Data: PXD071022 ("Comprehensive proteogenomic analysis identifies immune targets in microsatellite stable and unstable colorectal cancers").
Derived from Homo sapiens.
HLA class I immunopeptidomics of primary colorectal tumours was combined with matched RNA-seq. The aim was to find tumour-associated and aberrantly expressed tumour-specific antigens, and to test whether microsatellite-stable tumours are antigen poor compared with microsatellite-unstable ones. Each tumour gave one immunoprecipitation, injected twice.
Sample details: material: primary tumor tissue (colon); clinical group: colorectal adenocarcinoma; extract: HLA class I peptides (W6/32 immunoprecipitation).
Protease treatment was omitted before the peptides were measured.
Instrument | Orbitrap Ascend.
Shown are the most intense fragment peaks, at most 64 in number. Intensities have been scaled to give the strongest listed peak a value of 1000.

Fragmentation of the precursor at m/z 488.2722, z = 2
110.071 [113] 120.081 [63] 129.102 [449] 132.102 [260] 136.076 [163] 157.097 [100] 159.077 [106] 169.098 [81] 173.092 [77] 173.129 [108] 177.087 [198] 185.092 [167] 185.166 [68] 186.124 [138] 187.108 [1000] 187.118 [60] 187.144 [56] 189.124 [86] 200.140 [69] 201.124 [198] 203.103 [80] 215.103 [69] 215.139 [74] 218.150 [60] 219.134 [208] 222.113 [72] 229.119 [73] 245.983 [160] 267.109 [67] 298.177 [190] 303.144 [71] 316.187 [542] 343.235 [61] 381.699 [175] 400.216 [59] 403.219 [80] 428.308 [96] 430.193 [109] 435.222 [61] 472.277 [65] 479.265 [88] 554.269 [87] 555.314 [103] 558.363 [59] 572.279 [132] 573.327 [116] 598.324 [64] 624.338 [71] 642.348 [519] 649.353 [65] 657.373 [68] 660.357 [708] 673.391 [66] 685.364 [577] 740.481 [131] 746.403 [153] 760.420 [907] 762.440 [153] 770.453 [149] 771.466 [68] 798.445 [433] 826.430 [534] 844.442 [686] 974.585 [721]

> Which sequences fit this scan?
KTIETSPSL [0.99]

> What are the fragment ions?
y1 at 132.10, y2-H2O at 201.12, y2 at 219.13, y3-H2O at 298.18, y3 at 316.19, b3 at 343.24, y4 at 403.22, b4 at 472.28, precursor-H2O^2 at 479.27, b5-H2O at 555.31, b5 at 573.33, b6-H2O at 642.35, b6 at 660.36, b8-H2O at 826.43, b8 at 844.44

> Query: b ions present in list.
b3, b4, b5, b6 and b8.

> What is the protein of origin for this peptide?
Fanconi anemia group I protein (FANCI, Q9NVI1), residues 402 to 410.

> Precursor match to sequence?
The calculated m/z is 488.2715, so the error is +1.5 ppm.

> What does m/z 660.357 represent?
The annotation at m/z 660.357 is b6, which stands for the first 6 residues (KTIETS), charge 1+.